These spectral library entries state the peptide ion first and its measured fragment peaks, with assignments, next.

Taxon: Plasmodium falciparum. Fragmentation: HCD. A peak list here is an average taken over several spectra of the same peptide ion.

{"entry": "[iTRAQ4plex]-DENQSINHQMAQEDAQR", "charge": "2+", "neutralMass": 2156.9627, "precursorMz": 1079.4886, "peak_list": [[138.054, 192], [173.514, 212], [175.118, 221, "y1"], [247.518, 161], [249.098, 163], [265.862, 162], [291.215, 392], [374.214, 1000, "y3"], [425.450, 162], [425.496, 185], [425.533, 164], [425.561, 173], [465.636, 160], [489.240, 359, "y4"], [503.220, 593, "b3"], [504.796, 181], [580.283, 200], [609.808, 180], [631.280, 819, "b4"], [674.170, 162], [700.303, 423, "b5-H2O"], [718.310, 346, "b5"], [802.352, 182], [813.383, 193, "b6-H2O"], [817.375, 261, "y7"], [946.433, 202], [948.419, 260, "y8"], [948.694, 175], [950.416, 323], [1000.747, 171], [1091.518, 195], [1283.235, 162], [1456.537, 170], [1492.026, 160], [1553.553, 166], [1681.988, 163], [1773.218, 185], [1846.016, 171], [1864.813, 166], [1868.524, 161]]}
Estimated confidence: firm, 99%

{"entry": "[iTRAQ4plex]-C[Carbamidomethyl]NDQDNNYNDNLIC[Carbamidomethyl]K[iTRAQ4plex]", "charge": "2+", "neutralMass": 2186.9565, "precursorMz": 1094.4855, "peak_list": [[110.072, 280], [129.102, 132], [136.076, 183, "imm. Y"], [145.109, 296, "tag ion"], [145.115, 84], [147.113, 96], [175.119, 133], [184.072, 113], [198.088, 57], [200.140, 103, "int(NL-CO)"], [212.068, 194], [216.098, 135, "int(DQ-CO)"], [228.135, 129, "int(NL)"], [228.183, 130], [229.094, 315, "int(NN)"], [230.078, 181, "int(ND)"], [244.094, 57, "int(DQ)"], [259.153, 157], [272.173, 108], [277.147, 129, "a1"], [291.216, 819, "y1"], [305.141, 278, "b1"], [309.084, 128], [326.111, 150], [344.121, 57, "int(DNN)"], [405.257, 181], [419.186, 111, "b2"], [451.248, 1000, "y2"], [534.213, 773, "b3"], [564.332, 401, "y3"], [662.273, 212, "b4"], [677.416, 170, "y4"], [777.298, 343, "b5"], [791.460, 349, "y5"], [891.343, 134, "b6"], [906.487, 100, "y6"], [1005.381, 141, "b7"], [1045.584, 77], [1085.976, 109, "precursor-NH3 2+"], [1168.437, 55]]}
Estimated confidence: firm, 99%

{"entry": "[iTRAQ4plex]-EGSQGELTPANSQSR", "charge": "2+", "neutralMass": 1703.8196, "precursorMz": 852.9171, "peak_list": [[145.107, 92, "tag ion"], [257.007, 106], [291.214, 223], [331.172, 77, "b2"], [390.210, 130, "y3"], [400.195, 195, "b3-H2O"], [418.203, 115, "b3"], [435.233, 99], [477.241, 121, "y4"], [491.940, 81], [518.269, 149, "a4"], [528.253, 284, "b4-H2O"], [546.263, 471, "b4"], [585.267, 62, "b5-H2O"], [591.284, 118, "y5"], [599.946, 77], [600.936, 101], [603.284, 262, "b5"], [617.951, 80], [618.943, 127], [643.932, 90], [644.926, 113], [662.319, 77, "y6"], [662.936, 83], [670.823, 74], [704.331, 124, "a6"], [732.328, 574, "b6"], [742.348, 147, "y7-NH3"], [759.374, 1000, "y7"], [809.409, 154], [816.394, 74], [831.403, 98], [835.395, 146], [843.404, 94, "y8-NH3"], [843.915, 229, "precursor-H2O 2+"], [844.407, 400, "precursor-NH3 2+"], [860.422, 278, "y8"], [928.447, 184, "b8-H2O"], [946.454, 212, "b8"], [973.503, 309, "y9"]]}
Estimated confidence: firm, 99%